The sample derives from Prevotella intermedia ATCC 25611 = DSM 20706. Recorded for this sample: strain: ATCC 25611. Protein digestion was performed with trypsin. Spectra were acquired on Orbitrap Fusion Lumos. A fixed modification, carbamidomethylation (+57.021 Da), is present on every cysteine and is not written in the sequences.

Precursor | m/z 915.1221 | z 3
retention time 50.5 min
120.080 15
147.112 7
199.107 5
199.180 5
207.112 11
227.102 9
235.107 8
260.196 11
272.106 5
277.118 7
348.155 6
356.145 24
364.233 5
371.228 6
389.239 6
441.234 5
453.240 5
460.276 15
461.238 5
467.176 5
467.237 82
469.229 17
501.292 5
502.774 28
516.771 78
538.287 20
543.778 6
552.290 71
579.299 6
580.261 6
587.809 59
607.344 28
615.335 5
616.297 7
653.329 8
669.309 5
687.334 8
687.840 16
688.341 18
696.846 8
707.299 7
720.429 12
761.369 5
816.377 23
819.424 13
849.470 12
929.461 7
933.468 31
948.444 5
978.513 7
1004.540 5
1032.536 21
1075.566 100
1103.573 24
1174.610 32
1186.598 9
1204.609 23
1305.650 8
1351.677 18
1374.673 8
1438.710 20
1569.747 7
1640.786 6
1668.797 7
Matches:
#1 LIHHNGFNVAAMSFEPEEIFAEIK (almost certain)
Formula: C126H187N31O36S | Mass error: -1.1 ppm
Matched peaks: 1075.566 y9 | 467.237 b8++ | 516.771 b9++ | 552.290 b10++ | 587.809 b11++ | 1174.610 b11 | 933.468 b8 | 607.344 y5 | 356.145 EPE internal | 1103.573 b10 | 1204.609 y10 | 1032.536 b9 | 538.287 y9++ | 1438.710 y12 | 1351.677 y11 | 688.341 b13-H2O++ isotope | 469.229 PEEI internal | 687.840 b13-H2O++ | 120.080 immonium F | 460.276 y4 | 819.424 b7 | 720.429 y6 | 849.470 y7 | 260.196 y2 | 207.112 SF-CO internal | 227.102 EP internal | 1186.598 y10-H2O | 235.107 SF internal | 1305.650 b12 | 653.329 b12++ | 687.334 PEEIFA internal | 696.846 b13++ | 1374.673 b13-H2O | 616.297 PEEIF internal | 277.118 FE internal | 147.112 y1 | 1569.747 y13 | 1668.797 b15 | 978.513 y8 | 1640.786 y14 | 579.299 b11-NH3++ | 348.155 FAE internal | 543.778 b10-NH3++ | 389.239 y3 | 371.228 y3-H2O | 364.233 b3 | 1004.540 a9 | 461.238 EIFA internal | 199.180 a2 | 501.292 b4 | 615.335 b5 | 199.107 EP-CO internal | 761.369 b14-H2O++